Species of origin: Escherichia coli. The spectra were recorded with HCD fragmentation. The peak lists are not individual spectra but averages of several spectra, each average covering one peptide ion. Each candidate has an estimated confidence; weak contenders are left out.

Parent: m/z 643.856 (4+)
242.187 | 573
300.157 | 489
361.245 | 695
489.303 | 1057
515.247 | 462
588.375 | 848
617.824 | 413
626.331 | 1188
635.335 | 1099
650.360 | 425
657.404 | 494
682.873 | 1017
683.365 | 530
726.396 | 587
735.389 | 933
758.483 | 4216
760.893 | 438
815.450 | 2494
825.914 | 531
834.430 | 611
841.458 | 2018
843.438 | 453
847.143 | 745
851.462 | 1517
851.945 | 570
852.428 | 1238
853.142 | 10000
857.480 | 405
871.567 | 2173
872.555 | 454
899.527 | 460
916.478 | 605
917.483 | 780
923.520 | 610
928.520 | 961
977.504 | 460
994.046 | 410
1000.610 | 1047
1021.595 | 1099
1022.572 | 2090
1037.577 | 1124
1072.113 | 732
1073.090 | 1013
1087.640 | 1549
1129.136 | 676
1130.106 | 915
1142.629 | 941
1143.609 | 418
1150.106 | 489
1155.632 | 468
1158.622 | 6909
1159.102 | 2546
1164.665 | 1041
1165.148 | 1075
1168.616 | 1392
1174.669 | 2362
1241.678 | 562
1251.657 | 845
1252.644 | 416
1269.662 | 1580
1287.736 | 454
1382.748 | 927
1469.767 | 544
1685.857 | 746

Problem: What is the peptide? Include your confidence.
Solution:
#1 DIANTGLRPVM(+15.99)TLSSEIIGVQTLK: almost certain

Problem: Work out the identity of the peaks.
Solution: y2-18 242.187, b3 300.157, y3 361.245, y4 489.303, b5 515.247, y5 588.375, y7 758.483, b8 841.458, y16-18^2 857.480, y8 871.567, y8 iso1 872.555, y9 1000.610, b10 1037.577, y10 1087.640, y11 1174.669, y12 1287.736